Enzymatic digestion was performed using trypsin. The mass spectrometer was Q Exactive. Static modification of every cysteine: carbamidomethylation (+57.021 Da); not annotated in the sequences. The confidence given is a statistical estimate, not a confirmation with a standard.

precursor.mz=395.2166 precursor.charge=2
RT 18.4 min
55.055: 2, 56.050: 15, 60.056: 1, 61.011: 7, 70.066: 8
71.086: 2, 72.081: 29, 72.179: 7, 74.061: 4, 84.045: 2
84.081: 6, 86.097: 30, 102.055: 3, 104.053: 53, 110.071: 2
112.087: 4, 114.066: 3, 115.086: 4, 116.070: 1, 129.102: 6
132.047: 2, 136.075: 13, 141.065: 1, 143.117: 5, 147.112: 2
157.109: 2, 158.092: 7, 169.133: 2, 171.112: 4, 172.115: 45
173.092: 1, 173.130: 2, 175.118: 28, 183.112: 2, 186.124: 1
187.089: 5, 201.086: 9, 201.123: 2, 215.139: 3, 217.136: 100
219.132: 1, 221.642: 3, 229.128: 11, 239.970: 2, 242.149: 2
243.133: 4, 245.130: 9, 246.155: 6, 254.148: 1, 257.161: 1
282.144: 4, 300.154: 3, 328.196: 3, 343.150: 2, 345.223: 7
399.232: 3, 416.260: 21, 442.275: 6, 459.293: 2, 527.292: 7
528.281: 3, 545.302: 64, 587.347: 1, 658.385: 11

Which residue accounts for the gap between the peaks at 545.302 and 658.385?
Observed 113.083, residue mass 113.084, matched to leucine or isoleucine (L/I).

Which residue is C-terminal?
R, that is, arginine.

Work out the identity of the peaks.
{"72.081": "imm. V", "84.045": "imm. E-H2O", "86.097": "imm. L/I", "102.055": "imm. E", "104.053": "imm. M", "112.087": "imm. R-NH3", "143.117": "int(AV-CO)", "157.109": "y1-H2O", "158.092": "y1-NH3", "171.112": "int(AV)", "173.092": "int(EA-CO)", "175.118": "y1", "201.086": "int(EA)", "215.139": "int(IE-CO)", "217.136": "a2", "229.128": "y2-NH3", "242.149": "int(AVA)", "243.133": "int(IE)", "245.130": "b2", "246.155": "y2", "282.144": "int(EAV-H2O)", "300.154": "int(EAV)", "328.196": "y3-NH3", "345.223": "y3", "399.232": "y4-NH3", "416.260": "y4", "527.292": "y5-H2O", "545.302": "y5", "658.385": "y6"}

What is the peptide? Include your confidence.
MIEAVAR
Probability: 99%

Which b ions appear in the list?
b2.

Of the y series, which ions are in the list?
y1, y2, y3, y4, y5 and y6.